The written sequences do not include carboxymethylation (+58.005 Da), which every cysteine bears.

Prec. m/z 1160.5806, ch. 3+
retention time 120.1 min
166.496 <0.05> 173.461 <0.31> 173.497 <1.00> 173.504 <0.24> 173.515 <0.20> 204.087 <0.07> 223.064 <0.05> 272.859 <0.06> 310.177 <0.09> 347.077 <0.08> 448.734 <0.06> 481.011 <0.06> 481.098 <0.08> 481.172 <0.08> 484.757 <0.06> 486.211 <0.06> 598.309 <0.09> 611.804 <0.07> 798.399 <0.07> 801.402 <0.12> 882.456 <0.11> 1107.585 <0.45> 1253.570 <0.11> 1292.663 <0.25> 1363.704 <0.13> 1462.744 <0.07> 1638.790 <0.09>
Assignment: IESSSPTVVEGQTLDLTCVVAGQPQATITWYK
Certainty: 60%
Fragment annotation: {"1107.585": "y9", "1292.663": "y11", "1363.704": "y12", "801.402": "b8", "310.177": "y2"}

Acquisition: The specimen is from Sus scrofa. Experimental condition: material: vocal fold; treatment: native (not decellularized). Proteins were cut into peptides with trypsin. The data come from Orbitrap Fusion.